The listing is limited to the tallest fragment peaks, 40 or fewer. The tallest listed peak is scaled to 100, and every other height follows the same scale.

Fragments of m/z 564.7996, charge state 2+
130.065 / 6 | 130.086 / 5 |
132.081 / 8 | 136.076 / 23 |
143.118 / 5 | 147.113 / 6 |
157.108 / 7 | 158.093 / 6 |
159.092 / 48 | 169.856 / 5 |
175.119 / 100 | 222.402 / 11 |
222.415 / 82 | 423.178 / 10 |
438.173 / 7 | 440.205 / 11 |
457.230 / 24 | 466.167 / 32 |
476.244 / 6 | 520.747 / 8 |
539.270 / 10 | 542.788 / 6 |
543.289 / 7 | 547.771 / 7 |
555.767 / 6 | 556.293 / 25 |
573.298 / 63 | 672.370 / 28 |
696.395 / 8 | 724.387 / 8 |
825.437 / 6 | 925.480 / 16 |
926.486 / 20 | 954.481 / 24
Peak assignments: 175.119 -> y1, 573.298 -> y5, 159.092 -> imm. W, 672.370 -> y6, 556.293 -> b4, 457.230 -> b3, 954.481 -> b8, 926.486 -> a8, 925.480 -> y8-NH3, 440.205 -> b3-NH3, 539.270 -> b4-NH3, 724.387 -> b6, 696.395 -> a6, 157.108 -> y1-H2O, 825.437 -> b7, 158.093 -> y1-NH3, 476.244 -> y4
Call: WNRVPATER
Est. probability: 0.99
PTMs: none
Theoretical neutral mass: 1127.5836 Da
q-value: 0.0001
Taxon: Cajanus cajan

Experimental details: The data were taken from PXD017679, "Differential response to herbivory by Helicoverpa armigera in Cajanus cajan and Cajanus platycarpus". Source organism: Cajanus cajan. Recorded for this sample: material: leaf. Enzyme used for proteolysis: trypsin. MS used: Q Exactive HF.